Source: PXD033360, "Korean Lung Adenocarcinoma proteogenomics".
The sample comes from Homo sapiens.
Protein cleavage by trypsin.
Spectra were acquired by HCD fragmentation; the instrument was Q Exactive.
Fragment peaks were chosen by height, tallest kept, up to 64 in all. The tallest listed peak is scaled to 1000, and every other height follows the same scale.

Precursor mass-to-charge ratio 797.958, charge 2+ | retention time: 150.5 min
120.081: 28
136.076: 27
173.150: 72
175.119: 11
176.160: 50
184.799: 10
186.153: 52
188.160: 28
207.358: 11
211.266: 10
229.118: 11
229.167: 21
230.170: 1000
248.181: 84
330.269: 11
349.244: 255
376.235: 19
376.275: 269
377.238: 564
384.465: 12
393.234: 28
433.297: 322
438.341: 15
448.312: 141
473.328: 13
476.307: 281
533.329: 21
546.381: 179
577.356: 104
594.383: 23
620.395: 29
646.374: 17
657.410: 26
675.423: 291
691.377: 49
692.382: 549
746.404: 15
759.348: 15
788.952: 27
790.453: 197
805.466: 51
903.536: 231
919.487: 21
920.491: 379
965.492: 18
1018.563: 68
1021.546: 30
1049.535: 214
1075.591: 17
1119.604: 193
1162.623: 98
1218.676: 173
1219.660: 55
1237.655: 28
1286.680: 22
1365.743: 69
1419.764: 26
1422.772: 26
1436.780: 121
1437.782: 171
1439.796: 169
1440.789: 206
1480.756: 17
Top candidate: [+229.1629]-FVTDIDELGK[+229.1629]
Estimated confidence: 99%
Bonds covered: 9 of 9
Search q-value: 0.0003
From protein: Cyclin-dependent kinase 6 (CDK6, Q00534)
Protein's organism: Homo sapiens
Observed mass: 1593.901 Da
Order not shown by the fragments: none
Peak labels: 120.081 (immonium F), 229.118 (int(DI)), 230.170 (whole tag), 349.244 (a1), 376.275 (y1), 377.238 (b1), 433.297 (y2), 448.312 (a2), 476.307 (b2), 546.381 (y3), 577.356 (b3), 657.410 (y4-H2O), 675.423 (y4), 692.382 (b4), 788.952 (p-H2O^2), 790.453 (y5), 805.466 (b5), 903.536 (y6), 920.491 (b6), 1018.563 (y7), 1021.546 (a7), 1049.535 (b7), 1119.604 (y8), 1162.623 (b8), 1218.676 (y9)